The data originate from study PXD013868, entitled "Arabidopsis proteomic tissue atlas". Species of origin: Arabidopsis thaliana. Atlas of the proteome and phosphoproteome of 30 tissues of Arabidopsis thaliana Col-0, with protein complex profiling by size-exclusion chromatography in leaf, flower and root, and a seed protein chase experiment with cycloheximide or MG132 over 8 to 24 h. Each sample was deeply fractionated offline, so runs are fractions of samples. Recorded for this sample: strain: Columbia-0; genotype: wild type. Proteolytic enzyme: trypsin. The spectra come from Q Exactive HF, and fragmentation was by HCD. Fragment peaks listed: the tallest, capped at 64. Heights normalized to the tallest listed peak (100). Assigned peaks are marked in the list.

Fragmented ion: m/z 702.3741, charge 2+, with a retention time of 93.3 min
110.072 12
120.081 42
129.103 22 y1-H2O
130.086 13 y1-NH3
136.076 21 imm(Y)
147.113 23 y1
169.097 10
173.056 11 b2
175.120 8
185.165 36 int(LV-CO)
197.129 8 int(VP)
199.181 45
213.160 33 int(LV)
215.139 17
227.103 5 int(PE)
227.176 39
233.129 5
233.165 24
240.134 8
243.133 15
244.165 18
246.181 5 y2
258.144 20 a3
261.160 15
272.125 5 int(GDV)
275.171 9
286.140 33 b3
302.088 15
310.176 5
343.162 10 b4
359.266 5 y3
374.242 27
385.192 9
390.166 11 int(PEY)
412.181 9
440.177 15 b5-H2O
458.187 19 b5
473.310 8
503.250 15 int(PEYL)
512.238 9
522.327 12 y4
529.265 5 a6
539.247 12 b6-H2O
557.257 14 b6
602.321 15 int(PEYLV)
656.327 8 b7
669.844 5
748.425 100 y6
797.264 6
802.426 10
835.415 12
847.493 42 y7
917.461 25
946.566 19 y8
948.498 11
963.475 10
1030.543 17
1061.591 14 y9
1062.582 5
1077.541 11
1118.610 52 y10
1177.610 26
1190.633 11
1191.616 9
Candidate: DGLGDVVPEYLVK (almost certain, 99%)
Calculated monoisotopic mass: 1402.7344 Da; Intensity explained: 54%; Measured neutral mass: 1402.734 Da; Order not fixed by the main ion series: D1-G2, P8-E9